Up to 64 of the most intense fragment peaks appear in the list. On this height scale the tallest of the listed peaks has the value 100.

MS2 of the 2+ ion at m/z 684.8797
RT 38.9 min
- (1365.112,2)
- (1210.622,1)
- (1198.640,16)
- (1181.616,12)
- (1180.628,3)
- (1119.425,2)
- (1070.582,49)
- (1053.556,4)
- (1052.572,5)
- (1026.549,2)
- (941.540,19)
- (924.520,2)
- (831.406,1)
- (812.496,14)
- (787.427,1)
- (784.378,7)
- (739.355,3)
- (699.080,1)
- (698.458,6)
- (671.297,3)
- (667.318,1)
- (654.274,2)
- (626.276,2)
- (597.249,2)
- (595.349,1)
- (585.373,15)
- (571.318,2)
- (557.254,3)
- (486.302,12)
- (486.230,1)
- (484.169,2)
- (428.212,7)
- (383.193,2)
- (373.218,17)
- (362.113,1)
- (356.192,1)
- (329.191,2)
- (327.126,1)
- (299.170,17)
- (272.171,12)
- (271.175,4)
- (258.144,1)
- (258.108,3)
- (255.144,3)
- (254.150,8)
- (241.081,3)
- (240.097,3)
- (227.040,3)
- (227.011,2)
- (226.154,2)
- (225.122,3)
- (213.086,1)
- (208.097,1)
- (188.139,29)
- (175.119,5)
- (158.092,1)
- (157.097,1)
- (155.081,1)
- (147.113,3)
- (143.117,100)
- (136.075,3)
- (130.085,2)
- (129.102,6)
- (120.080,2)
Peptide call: [Carbamidomethyl]-LQEENLVITPR (confidence 0.75)
Observed mass: 1367.745 Da
Fragment assignments:
- (1365.112,2) = ?
- (1210.622,1) = ?
- (1198.640,16) = y10
- (1181.616,12) = y10-NH3
- (1180.628,3) = y10-H2O
- (1119.425,2) = ?
- (1070.582,49) = y9
- (1053.556,4) = y9-NH3
- (1052.572,5) = y9-H2O
- (1026.549,2) = ?
- (941.540,19) = y8
- (924.520,2) = y8-NH3
- (831.406,1) = ?
- (812.496,14) = y7
- (787.427,1) = ?
- (784.378,7) = b6
- (739.355,3) = ?
- (699.080,1) = ?
- (698.458,6) = y6
- (671.297,3) = b5
- (667.318,1) = ?
- (654.274,2) = b5-NH3
- (626.276,2) = ?
- (597.249,2) = ?
- (595.349,1) = ?
- (585.373,15) = y5
- (571.318,2) = ?
- (557.254,3) = b4
- (486.302,12) = y4
- (486.230,1) = ?
- (484.169,2) = ?
- (428.212,7) = b3
- (383.193,2) = ?
- (373.218,17) = y3
- (362.113,1) = ?
- (356.192,1) = y3-NH3
- (329.191,2) = ?
- (327.126,1) = ?
- (299.170,17) = b2
- (272.171,12) = y2
- (271.175,4) = a2
- (258.144,1) = ?
- (258.108,3) = int. QE
- (255.144,3) = y2-NH3
- (254.150,8) = ?
- (241.081,3) = ?
- (240.097,3) = int. QE-H2O
- (227.040,3) = ?
- (227.011,2) = ?
- (226.154,2) = ?
- (225.122,3) = ?
- (213.086,1) = ?
- (208.097,1) = ?
- (188.139,29) = ?
- (175.119,5) = y1
- (158.092,1) = y1-NH3
- (157.097,1) = ?
- (155.081,1) = ?
- (147.113,3) = ?
- (143.117,100) = a1
- (136.075,3) = ?
- (130.085,2) = ?
- (129.102,6) = ?
- (120.080,2) = ?

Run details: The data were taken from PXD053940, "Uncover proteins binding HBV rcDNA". The sample under study is from Homo sapiens. Sample conditions: strain: HepG2-NTCP-K7; material: cell extract; time: 5 min; extract: streptavidin bead pull-down, urea elution. Enzyme used for proteolysis: trypsin. Peptides were fragmented with HCD and the spectra were recorded on Orbitrap Exploris 480.